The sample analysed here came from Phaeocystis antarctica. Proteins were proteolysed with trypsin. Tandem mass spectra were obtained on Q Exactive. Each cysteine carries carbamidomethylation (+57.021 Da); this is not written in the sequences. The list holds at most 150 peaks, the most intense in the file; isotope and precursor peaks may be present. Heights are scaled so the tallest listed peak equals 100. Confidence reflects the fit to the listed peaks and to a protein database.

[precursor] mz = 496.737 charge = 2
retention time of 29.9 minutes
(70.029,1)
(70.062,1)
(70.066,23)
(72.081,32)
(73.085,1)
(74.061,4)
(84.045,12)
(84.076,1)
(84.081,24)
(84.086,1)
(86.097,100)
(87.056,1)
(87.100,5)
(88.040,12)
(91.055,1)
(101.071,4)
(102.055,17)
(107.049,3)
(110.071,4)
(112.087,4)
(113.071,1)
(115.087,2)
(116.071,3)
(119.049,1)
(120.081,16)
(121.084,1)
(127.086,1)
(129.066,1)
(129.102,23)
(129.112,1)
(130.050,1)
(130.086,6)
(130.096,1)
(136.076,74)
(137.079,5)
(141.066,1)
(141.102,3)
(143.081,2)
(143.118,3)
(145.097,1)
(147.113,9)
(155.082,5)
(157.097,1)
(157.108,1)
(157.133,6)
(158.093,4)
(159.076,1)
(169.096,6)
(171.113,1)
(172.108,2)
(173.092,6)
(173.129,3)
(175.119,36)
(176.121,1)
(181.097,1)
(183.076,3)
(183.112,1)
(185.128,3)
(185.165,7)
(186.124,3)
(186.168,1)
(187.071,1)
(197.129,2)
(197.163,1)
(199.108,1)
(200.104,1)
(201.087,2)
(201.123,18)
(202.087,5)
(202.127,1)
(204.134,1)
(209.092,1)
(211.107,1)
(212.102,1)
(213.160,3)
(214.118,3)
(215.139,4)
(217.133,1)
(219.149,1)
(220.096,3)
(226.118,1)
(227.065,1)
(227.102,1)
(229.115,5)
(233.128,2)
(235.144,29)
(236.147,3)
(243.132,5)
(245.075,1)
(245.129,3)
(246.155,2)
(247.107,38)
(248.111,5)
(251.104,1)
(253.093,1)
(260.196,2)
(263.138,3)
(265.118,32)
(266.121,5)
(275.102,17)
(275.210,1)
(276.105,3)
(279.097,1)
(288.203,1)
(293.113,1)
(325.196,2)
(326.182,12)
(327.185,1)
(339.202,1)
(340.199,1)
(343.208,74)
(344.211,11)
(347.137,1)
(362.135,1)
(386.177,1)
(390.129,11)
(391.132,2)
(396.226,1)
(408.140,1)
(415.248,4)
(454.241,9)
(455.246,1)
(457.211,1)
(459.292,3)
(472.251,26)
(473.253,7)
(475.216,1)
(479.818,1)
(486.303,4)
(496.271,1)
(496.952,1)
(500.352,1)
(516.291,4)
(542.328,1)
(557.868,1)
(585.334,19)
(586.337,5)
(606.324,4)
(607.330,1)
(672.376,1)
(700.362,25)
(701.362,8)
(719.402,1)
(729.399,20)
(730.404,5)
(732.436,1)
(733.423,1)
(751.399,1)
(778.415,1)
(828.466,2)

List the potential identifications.
EYDLEPAR
Reliability: secure, 99%

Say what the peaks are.
175.119  y1
246.155  y2
343.208  y3
472.251  y4
585.334  y5
700.362  y6
293.113  b2
408.140  b3
157.108  y1-H2O
158.093  y1-NH3
325.196  y3-H2O
326.182  y3-NH3
454.241  y4-H2O
275.102  b2-H2O
390.129  b3-H2O
102.055  a1
265.118  a2
141.102  internal PA-CO
169.096  internal PA
199.108  internal EP-CO
209.092  internal EP-H2O
215.139  internal LE-CO
227.102  internal EP
243.132  internal LE
251.104  internal YD-CO
279.097  internal YD
70.066  imm. P
84.045  imm. E-H2O
86.097  imm. L/I
88.040  imm. D
112.087  imm. R-NH3
129.112  imm. R
136.076  imm. Y
87.100  imm. L/I+i
137.079  imm. Y+i
176.121  y1+i
266.121  a2+i
276.105  b2-H2O+i
327.185  y3-NH3+i
344.211  y3+i
391.132  b3-H2O+i
455.246  y4-H2O+i
473.253  y4+i
586.337  y5+i
701.362  y6+i